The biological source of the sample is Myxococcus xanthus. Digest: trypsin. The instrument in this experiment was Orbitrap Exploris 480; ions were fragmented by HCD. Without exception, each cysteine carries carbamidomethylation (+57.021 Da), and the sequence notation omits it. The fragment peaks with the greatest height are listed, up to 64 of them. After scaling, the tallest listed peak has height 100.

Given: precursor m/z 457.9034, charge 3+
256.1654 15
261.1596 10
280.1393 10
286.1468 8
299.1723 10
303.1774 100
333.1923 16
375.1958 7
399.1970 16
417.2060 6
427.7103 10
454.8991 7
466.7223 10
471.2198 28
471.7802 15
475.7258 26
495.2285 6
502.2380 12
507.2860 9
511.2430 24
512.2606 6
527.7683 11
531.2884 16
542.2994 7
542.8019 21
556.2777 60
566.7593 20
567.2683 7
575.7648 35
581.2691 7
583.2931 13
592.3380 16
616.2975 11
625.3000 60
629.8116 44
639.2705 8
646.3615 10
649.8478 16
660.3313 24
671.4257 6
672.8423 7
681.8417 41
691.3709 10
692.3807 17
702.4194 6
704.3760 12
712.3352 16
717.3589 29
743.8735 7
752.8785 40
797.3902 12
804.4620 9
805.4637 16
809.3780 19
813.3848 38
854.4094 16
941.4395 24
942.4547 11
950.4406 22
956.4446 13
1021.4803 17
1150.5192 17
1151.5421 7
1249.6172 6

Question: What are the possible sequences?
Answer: IFGLSGHELDQR
Posterior probability: 99%
Next best: none in contention

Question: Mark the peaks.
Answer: 261.1596 -> b2, 303.1774 -> y2, 399.1970 -> y6++, 427.7103 -> y7++, 527.7683 -> y9++, 531.2884 -> y4, 556.2777 -> y10++, 629.8116 -> y11++, 660.3313 -> y5, 797.3902 -> y6, 854.4094 -> y7, 941.4395 -> y8
Probable co-eluting peptide: AVGVAALVEAHTEAHAER [z=4] - 375.1958 -> y3, 512.2606 -> y4, 583.2931 -> y5, 712.3352 -> y6, 813.3848 -> y7, 950.4406 -> y8, 1021.4803 -> y9, 1150.5192 -> y10